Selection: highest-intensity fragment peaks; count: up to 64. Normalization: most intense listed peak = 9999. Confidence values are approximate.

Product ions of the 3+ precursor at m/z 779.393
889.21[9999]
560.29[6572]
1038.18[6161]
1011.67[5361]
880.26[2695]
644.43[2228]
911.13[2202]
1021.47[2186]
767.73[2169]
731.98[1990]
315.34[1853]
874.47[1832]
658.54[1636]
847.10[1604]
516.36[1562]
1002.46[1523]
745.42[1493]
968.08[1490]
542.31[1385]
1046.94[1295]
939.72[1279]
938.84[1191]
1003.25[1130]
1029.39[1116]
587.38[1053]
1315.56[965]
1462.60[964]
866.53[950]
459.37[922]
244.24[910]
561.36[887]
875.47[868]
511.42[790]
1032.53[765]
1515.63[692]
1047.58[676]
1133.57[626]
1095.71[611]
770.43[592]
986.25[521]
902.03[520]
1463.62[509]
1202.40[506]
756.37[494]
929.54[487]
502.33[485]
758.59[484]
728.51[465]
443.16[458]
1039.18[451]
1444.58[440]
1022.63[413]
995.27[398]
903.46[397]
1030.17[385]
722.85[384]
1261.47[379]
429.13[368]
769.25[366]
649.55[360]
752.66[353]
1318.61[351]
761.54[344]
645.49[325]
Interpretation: M[Oxidation]LSIVPLM[Oxidation]NGGGLFETGAGGSAPK
Assignment confidence: 99%
Elemental formula: C101H166N26O33S2; Theoretical neutral mass: 2335.1552 Da; Share of listed intensity explained: 76%; Bond coverage: 14 of 23; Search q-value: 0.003; Precursor neutral mass: 2335.157 Da; Stretches of unproven order: M1-S3, P6-L7, M8-L13, P23-K24
Peaks accounted for: {"244.24": "y2", "315.34": "y3", "459.37": "y5", "511.42": "y11++", "516.36": "y6", "542.31": "b5-H2O", "560.29": "b5", "561.36": "b5 isotope", "587.38": "y7", "644.43": "y8", "645.49": "y8 isotope", "649.55": "b13-H2O++", "658.54": "b13++", "722.85": "b14-H2O++", "731.98": "b14++", "745.42": "y9", "770.43": "b7", "847.10": "b16++", "866.53": "b17-H2O++", "874.47": "y10", "889.21": "y19++", "902.03": "b18-H2O++", "911.13": "b18++", "929.54": "y20-H2O++", "938.84": "y20++", "939.72": "b19++", "968.08": "b20++", "986.25": "y21-H2O++", "995.27": "y21++", "1002.46": "b21-H2O++", "1011.67": "b21++", "1021.47": "y11", "1022.63": "y11 isotope", "1038.18": "b22-H2O++", "1046.94": "b22++"}

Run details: The study examines how the marine verrucomicrobium Lentimonas sp. CC4 degrades complex sulfated fucans from brown algae using a large plasmid carrying many glycoside hydrolases and sulfatases. Proteomes were compared across cultures grown in minimal medium on different carbon sources (iota-carrageenan, galactose, fucose, and sulfated fucans from two algae), in triplicate. Sample conditions: organism: Lentimonas sp; material: cells; extract: soluble proteins, in-gel tryptic digest. Digestion enzyme: trypsin. Setup: LTQ Orbitrap, CID. Fragment m/z values are accurate only to about 0.5.